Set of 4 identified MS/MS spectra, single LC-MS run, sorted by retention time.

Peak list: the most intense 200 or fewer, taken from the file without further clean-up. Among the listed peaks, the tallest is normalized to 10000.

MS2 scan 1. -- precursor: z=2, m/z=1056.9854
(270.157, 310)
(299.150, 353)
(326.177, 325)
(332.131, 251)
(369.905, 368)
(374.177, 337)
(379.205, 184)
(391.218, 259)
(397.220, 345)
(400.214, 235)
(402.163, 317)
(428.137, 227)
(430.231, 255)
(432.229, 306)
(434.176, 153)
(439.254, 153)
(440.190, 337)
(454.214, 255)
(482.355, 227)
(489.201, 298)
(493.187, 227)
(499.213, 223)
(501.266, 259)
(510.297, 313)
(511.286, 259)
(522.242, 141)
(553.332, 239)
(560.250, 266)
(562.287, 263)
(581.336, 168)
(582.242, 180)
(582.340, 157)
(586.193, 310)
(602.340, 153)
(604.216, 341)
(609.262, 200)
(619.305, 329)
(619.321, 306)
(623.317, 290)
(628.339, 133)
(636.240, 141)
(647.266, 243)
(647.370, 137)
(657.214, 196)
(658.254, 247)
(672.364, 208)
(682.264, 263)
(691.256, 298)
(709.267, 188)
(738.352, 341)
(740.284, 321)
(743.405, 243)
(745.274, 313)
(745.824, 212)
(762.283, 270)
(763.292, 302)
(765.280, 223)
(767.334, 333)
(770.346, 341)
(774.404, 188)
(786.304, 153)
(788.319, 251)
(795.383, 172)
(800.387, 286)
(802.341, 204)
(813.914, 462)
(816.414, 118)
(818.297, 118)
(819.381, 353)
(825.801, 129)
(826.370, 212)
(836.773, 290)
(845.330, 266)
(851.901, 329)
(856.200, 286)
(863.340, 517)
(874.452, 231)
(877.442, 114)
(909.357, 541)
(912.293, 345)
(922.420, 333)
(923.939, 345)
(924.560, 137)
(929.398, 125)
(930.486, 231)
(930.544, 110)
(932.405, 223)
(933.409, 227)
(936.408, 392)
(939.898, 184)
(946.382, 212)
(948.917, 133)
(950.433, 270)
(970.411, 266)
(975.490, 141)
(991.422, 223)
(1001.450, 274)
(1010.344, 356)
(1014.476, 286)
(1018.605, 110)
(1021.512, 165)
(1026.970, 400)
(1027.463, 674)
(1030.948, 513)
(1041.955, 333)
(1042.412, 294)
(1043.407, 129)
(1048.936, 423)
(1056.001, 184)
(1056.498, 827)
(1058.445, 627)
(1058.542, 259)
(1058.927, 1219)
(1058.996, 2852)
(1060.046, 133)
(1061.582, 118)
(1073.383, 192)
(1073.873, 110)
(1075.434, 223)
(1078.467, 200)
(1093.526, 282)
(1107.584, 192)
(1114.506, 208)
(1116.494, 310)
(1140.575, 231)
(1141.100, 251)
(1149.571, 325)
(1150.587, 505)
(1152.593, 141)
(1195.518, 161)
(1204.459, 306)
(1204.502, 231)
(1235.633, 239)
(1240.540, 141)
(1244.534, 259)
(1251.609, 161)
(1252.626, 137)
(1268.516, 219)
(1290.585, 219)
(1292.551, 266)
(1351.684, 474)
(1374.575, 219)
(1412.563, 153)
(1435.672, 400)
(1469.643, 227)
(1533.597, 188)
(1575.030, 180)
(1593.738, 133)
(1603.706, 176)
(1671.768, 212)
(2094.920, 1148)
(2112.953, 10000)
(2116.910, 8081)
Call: GTNESDSATTQFTTEIDAPK
Certainty: 90%
PTMs: none | Theoretical neutral mass: 2111.9495 Da | Backbone bonds with an ion: 11 of 19
Peak annotations:
  2112.953 precursor
  863.340 b9
  1351.684 y12
  604.216 b6
  1149.571 y10
  402.163 b4
  745.274 b8-NH3
  489.201 b5
  691.256 b7
  762.283 b8
  845.330 b9-H2O
  430.231 y4
  874.452 y8
  1075.434 b11-NH3
  946.382 b10-H2O
  672.364 y6
  1021.512 y9

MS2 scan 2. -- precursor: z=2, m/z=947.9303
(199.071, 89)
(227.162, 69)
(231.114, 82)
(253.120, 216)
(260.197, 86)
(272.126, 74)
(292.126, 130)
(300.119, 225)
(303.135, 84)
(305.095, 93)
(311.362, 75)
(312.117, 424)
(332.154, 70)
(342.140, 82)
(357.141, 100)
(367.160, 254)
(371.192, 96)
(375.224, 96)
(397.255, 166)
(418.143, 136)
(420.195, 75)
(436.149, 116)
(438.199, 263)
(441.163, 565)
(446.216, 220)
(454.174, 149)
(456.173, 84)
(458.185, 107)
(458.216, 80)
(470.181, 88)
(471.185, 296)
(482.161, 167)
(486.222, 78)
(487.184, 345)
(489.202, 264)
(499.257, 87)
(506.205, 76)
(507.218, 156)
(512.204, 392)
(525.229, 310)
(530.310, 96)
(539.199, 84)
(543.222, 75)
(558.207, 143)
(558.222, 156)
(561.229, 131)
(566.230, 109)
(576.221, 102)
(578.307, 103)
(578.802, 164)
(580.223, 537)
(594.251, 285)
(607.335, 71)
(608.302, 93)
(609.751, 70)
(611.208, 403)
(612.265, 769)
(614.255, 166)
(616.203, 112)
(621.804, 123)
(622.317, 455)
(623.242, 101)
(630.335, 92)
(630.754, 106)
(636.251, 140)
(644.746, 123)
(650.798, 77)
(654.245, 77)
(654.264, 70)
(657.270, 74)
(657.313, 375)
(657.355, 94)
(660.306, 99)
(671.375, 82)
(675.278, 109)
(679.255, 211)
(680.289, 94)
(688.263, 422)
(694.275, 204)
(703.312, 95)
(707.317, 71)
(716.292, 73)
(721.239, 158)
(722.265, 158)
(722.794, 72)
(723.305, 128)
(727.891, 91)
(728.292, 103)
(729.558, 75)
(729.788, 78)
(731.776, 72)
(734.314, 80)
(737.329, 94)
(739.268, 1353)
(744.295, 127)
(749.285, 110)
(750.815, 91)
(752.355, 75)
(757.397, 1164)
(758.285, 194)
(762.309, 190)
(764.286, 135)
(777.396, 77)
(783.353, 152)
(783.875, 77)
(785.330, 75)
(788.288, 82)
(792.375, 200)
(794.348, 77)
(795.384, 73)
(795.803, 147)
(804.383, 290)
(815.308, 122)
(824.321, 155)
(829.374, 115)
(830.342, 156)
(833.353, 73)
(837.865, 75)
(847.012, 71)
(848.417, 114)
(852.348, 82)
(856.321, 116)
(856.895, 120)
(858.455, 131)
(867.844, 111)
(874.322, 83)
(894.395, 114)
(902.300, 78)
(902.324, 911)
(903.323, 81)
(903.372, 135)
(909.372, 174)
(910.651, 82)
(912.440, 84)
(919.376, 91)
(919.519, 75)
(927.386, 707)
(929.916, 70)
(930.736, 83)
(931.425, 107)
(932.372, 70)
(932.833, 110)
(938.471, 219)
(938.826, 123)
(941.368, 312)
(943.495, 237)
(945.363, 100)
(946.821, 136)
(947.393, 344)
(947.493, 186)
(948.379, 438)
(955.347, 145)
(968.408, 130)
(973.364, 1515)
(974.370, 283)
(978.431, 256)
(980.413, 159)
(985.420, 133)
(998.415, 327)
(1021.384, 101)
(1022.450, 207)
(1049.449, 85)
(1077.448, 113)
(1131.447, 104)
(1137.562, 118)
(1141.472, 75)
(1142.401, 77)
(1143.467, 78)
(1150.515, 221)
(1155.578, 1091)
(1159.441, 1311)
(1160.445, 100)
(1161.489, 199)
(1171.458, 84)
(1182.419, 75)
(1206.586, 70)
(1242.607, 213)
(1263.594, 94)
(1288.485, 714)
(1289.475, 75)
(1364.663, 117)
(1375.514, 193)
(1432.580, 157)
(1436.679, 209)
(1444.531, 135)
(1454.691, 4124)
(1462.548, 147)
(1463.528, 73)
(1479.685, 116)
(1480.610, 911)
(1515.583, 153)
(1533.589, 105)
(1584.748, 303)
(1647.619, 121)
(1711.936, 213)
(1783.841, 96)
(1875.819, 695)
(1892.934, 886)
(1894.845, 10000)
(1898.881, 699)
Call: (pyro)-QAEEPDSPDSVSSWHLK
Certainty: 99%
PTMs: cyclisation to pyroglutamate on the N-terminus | Theoretical neutral mass: 1893.8381 Da | Backbone bonds with an ion: 9 of 16
Peak annotations:
  1894.845 precursor
  1454.691 y13
  757.397 y6
  1155.578 y10
  441.163 b4
  312.117 b3
  943.495 y8
  300.119 int. PDS
  1242.607 y11
  1436.679 y13-H2O
  792.375 y14++
  397.255 y3
  722.265 b7-H2O
  783.353 y14-H2O++
  621.804 y11++
  856.895 y15++
  1137.562 y10-H2O
  1021.384 b10-H2O
  260.197 y2
  486.222 int. PDSVS

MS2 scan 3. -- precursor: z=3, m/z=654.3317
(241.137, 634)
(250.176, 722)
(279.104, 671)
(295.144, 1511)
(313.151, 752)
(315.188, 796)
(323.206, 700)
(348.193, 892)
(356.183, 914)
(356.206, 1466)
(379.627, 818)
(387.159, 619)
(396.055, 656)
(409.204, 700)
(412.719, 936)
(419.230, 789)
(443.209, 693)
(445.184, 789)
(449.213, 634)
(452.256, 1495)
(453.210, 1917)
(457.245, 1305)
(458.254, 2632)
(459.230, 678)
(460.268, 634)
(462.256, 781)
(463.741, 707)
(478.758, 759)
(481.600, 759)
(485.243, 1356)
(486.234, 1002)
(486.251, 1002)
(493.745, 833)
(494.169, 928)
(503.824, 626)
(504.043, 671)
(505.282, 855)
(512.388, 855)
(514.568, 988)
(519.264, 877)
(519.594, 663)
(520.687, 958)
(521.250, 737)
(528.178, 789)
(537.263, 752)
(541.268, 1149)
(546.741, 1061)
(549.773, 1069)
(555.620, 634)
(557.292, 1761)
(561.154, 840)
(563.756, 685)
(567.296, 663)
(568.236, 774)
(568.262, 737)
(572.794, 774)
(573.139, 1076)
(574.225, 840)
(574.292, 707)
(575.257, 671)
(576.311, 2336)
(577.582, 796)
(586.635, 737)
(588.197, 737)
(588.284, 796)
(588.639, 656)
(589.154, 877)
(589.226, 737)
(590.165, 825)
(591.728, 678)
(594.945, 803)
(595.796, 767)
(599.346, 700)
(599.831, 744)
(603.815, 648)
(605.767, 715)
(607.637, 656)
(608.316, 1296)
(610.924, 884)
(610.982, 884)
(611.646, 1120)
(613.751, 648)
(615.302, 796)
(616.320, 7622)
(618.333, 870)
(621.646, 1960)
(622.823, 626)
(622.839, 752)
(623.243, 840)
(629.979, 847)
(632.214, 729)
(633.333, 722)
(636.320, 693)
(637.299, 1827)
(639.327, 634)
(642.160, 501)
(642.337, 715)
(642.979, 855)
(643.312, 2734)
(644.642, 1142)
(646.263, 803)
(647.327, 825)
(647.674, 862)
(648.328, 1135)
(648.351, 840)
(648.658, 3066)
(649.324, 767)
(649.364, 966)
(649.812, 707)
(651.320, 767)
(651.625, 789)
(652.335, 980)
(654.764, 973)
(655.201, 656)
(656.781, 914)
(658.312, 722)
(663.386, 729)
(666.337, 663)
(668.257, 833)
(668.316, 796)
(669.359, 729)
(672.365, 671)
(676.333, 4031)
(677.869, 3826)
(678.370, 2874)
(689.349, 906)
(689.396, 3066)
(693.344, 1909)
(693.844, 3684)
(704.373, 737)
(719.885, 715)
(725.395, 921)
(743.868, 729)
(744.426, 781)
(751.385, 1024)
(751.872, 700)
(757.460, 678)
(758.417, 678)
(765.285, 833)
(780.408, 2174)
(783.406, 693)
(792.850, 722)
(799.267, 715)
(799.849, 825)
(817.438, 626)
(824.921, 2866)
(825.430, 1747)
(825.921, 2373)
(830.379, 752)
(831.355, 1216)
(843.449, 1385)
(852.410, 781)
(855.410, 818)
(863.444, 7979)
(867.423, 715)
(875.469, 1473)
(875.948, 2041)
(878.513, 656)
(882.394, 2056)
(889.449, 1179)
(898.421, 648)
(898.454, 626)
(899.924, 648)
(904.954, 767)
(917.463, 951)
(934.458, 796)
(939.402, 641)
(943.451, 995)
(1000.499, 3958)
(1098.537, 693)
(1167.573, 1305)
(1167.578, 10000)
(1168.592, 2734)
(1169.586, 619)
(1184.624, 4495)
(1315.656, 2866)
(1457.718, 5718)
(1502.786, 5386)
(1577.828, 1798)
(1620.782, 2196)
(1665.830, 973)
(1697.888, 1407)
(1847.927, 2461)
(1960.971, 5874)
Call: NPTFM(ox)GLALHC(pam)IASVGSR
Certainty: 99%
PTMs: oxidation on M5 and propionamide on C11 | Theoretical neutral mass: 1959.9659 Da | Backbone bonds with an ion: 11 of 17
Peak annotations:
  863.444 y8
  616.320 y17+++
  1960.971 precursor
  1184.624 y11
  1000.499 y9
  677.869 y13++
  648.658 precursor-NH3+++
  689.396 y7
  678.370 y13++ M+1
  824.921 y15++
  576.311 y6
  693.344 b12++
  557.292 y10++
  295.144 b3-H2O
  541.268 b10-NH3++
  648.328 precursor-H2O+++
  549.773 b10++
  751.385 y14++
  649.364 y12++
  646.263 b6-H2O
  313.151 b3
  669.359 y13-NH3++
  1098.537 b10
  672.365 y7-NH3

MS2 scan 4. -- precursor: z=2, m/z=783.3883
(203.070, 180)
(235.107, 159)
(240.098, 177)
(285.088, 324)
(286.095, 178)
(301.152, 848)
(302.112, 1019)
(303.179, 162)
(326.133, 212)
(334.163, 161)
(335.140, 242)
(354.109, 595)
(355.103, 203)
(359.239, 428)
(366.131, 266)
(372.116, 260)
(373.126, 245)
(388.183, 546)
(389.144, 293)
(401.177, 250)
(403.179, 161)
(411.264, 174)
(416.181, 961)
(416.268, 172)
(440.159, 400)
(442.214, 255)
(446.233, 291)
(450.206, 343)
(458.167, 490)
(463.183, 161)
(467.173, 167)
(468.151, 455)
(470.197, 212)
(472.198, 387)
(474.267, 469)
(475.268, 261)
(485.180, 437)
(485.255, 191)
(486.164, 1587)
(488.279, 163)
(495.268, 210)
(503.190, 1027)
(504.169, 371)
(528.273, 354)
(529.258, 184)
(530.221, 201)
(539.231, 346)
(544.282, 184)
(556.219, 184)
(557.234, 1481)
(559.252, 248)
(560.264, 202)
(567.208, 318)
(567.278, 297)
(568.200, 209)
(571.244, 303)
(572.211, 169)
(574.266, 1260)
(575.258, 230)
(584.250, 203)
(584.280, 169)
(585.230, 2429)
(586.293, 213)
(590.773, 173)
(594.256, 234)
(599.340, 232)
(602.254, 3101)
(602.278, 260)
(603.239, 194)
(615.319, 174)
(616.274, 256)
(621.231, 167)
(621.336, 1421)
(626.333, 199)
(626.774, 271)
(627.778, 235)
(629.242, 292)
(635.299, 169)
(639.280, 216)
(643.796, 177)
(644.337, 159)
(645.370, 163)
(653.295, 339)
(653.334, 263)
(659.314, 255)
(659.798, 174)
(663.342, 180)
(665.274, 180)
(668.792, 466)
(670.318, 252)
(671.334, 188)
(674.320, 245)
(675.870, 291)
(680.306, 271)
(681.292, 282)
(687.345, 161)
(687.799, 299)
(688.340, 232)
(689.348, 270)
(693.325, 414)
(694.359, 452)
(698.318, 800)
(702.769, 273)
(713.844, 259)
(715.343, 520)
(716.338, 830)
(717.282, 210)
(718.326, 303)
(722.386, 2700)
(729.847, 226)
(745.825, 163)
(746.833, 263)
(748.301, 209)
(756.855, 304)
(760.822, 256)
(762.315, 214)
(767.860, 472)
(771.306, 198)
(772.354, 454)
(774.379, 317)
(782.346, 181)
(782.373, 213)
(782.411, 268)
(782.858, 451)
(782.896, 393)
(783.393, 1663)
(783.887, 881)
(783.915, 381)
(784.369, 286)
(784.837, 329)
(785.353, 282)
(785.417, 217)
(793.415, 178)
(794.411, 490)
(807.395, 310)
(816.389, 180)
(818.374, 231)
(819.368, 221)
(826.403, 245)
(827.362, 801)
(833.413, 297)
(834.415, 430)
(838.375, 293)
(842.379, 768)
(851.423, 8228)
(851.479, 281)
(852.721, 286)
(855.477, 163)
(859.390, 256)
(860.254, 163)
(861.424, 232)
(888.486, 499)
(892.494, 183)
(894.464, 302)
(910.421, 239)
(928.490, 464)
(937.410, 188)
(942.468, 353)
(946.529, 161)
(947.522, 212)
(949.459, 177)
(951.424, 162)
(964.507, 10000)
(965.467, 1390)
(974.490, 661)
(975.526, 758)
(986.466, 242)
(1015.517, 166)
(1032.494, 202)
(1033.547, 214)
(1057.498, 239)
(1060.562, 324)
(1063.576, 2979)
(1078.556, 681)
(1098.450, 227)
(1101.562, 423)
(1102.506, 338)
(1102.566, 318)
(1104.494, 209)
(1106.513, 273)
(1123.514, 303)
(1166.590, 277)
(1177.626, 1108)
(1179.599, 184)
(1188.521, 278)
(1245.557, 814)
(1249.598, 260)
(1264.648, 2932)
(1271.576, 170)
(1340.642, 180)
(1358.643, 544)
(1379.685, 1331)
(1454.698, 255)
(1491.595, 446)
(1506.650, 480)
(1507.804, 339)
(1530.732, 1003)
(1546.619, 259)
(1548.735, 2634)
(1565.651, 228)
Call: WDSNVIETFDIAR
Certainty: 99%
PTMs: none | Theoretical neutral mass: 1564.7522 Da | Backbone bonds with an ion: 10 of 12
Peak annotations:
  964.507 y8
  851.423 y7
  602.254 b5
  1063.576 y9
  1264.648 y11
  722.386 y6
  585.230 b5-NH3
  486.164 b4-NH3
  621.336 y5
  1379.685 y12
  1177.626 y10
  503.190 b4
  302.112 b2
  301.152 int. SNV
  827.362 b7-NH3
  698.318 b6-NH3
  715.343 b6
  474.267 y4
  485.180 b4-H2O
  359.239 y3
  774.379 precursor-H2O++
  833.413 y7-H2O
  389.144 b3
  475.268 y4 M+1
  584.250 b5-H2O
  687.345 a6

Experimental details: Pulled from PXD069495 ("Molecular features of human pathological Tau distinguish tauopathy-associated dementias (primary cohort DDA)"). The sample material stems from Homo sapiens. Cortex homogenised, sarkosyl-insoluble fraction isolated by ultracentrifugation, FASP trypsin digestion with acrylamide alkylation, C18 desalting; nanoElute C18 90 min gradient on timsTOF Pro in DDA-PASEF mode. Experimental condition: material: cerebral cortex; clinical group: chronic traumatic encephalopathy; extract: sarkosyl-insoluble fraction. Digestion enzyme: trypsin. Acquisition was done on timsTOF Pro.